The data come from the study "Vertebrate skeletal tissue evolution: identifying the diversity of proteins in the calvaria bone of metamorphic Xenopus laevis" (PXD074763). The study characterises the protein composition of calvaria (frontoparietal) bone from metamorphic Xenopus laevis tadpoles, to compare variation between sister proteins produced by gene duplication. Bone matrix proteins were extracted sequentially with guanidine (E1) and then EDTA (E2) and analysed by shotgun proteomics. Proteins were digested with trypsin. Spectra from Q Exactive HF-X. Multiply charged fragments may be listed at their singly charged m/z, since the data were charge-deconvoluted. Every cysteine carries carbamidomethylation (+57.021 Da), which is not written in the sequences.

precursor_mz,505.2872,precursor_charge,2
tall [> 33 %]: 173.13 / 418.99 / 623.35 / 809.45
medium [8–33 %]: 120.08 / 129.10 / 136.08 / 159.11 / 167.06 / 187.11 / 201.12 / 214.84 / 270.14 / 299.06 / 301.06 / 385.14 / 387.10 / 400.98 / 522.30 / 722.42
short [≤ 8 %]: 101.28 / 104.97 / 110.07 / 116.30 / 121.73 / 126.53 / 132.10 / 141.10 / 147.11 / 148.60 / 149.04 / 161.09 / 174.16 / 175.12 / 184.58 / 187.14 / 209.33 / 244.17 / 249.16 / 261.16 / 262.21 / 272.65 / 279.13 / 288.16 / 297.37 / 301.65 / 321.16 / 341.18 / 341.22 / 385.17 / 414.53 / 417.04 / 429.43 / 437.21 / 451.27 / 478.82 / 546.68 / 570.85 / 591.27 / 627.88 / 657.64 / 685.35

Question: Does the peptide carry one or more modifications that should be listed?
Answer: No, nothing to report.

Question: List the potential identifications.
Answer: {"SLSVTALYR": "99%"}

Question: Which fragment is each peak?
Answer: Y immonium 136.08 | SV-CO internal 159.11 | a2 173.13 | y1 175.12 | SV internal 187.11 | b2 201.12 | b3-H2O 270.14 | b3 288.16 | y2-NH3 321.16 | y3 451.27 | y4 522.30 | y5 623.35 | y6 722.42 | y7 809.45

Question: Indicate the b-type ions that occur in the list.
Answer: b2 and b3.

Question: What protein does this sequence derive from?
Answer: Collagen alpha-1(XII) chain (col12a1.L, A0A8J1KP05), residues 881 to 889; the same sequence is also encoded elsewhere (other genes: 2).

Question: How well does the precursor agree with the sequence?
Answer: A theoretical m/z of 505.2875 puts the error at -0.5 ppm.

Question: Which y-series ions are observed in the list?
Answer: y1, y3, y4, y5, y6 and y7.